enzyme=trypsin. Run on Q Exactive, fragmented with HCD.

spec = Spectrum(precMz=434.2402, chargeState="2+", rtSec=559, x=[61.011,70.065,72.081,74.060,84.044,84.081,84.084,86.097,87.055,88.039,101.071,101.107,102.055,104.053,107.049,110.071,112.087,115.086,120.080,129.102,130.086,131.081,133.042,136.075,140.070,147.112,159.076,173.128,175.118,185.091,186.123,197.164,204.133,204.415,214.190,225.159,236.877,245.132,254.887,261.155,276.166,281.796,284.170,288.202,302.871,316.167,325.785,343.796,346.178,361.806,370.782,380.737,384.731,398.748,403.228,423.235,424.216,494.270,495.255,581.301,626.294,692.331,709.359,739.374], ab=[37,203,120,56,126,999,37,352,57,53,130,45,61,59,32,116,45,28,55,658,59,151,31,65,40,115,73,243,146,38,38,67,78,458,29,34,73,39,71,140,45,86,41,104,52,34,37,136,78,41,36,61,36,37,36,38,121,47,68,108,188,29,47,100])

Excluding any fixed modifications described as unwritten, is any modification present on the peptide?
No, none to report.

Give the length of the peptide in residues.
It contains 8 residues.

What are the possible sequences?
KLMAYGGK [almost certain]

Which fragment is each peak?
y1 147.112 | y2 204.133 | y3 261.155 | y4 424.216 | y5 495.255 | y6 626.294 | y7 739.374 | y1-H2O 129.102 | y1-NH3 130.086 | y2-H2O 186.123 | b2-NH3 225.159 | a1 101.107 | a2 214.190 | LMA internal 316.167 | imm(K-NH3) 84.081 | imm(L/I) 86.097 | imm(M) 104.053 | imm(Y) 136.075

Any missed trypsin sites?
The peptide has 1, after K1.